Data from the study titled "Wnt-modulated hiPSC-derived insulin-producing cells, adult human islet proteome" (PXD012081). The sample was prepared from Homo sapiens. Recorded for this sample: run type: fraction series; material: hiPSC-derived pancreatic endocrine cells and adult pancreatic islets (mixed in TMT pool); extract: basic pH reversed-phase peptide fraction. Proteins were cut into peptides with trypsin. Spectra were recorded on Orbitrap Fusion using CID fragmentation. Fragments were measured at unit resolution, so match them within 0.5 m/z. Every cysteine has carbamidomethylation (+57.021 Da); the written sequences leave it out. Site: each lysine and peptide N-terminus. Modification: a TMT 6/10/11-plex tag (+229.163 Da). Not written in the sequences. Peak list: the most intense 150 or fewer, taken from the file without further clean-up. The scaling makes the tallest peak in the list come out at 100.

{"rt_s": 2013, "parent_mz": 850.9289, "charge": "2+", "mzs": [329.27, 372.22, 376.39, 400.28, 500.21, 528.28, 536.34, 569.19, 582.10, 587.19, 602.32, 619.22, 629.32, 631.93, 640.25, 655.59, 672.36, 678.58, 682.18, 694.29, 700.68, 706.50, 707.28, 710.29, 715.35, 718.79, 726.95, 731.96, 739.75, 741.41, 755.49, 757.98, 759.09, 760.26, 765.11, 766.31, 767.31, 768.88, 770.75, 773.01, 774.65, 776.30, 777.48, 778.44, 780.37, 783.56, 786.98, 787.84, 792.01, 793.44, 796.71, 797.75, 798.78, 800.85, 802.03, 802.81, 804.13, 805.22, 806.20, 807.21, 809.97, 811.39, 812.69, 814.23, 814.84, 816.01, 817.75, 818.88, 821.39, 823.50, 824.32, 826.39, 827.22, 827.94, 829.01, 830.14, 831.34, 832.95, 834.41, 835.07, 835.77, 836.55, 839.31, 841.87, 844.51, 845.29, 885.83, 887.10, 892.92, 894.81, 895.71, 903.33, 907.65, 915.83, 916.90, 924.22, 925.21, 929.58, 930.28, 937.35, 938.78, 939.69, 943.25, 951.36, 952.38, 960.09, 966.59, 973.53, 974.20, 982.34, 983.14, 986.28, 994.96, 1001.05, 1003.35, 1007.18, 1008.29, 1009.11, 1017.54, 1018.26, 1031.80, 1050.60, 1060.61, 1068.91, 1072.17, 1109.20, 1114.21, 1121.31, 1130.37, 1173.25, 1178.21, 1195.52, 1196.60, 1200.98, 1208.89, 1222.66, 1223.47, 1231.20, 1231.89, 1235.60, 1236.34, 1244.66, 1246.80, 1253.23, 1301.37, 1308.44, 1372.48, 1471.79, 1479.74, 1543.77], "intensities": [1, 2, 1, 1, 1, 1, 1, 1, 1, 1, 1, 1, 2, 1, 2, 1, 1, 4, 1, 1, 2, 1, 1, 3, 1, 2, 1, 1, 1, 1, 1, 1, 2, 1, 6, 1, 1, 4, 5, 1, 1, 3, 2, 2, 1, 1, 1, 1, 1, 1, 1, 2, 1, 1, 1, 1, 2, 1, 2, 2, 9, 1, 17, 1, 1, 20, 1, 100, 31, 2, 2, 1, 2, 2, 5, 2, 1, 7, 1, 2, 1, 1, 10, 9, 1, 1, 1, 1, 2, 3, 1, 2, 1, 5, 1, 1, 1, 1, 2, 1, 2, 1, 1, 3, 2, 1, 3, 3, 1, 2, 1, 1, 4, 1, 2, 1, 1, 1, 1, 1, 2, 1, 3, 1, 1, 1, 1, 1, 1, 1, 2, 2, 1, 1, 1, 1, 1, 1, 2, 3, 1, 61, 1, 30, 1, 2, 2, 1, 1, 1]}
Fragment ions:
  823.50 y5-H2O
  841.87 prec-H2O 2+
Shortlist:
1. VAQTACM(+15.99)SACK | fairly high
Modified residues: oxidation on M7
Formula: C63[13C]8H123N17[15N]2O22S3
Explained intensity: 2%
Cleavages seen: 0 of 10
From protein: Exocyst complex component 6B (EXOC6B, Q9Y2D4)
Order not fixed by the main ion series: V1-K11